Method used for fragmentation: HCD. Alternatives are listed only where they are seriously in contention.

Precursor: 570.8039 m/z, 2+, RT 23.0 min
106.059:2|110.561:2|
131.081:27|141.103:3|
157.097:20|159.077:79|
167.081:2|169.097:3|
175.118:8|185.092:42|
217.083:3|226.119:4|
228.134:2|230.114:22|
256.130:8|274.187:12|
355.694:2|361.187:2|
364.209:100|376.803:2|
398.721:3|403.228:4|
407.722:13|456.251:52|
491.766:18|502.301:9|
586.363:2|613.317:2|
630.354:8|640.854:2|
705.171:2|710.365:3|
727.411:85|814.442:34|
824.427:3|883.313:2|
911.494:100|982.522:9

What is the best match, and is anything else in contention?
SAAPSPQVEVR
Match confidence: near certain, 99%
Competing matches: none in contention

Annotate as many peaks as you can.
175.118 y1 | 274.187 y2 | 403.228 y3 | 502.301 y4 | 630.354 y5 | 727.411 y6 | 364.209 y6++ | 814.442 y7 | 407.722 y7++ | 911.494 y8 | 456.251 y8++ | 982.522 y9 | 491.766 y9++ | 159.077 b2 | 230.114 b3 | 355.694 y6-NH3++ | 398.721 y7-H2O++ | 131.081 a2 | 141.103 int AP-CO | 157.097 int PS-CO | 167.081 int PS-H2O | 169.097 int AP | 185.092 int PS | 226.119 int PQ | 228.134 int QV | 256.130 int APS

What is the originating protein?
Unconventional myosin-XVIIIa (MYO18A, Q92614), residues 160 to 170.

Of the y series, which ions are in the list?
y1, y2, y3, y4, y5, y6, y7, y8 and y9.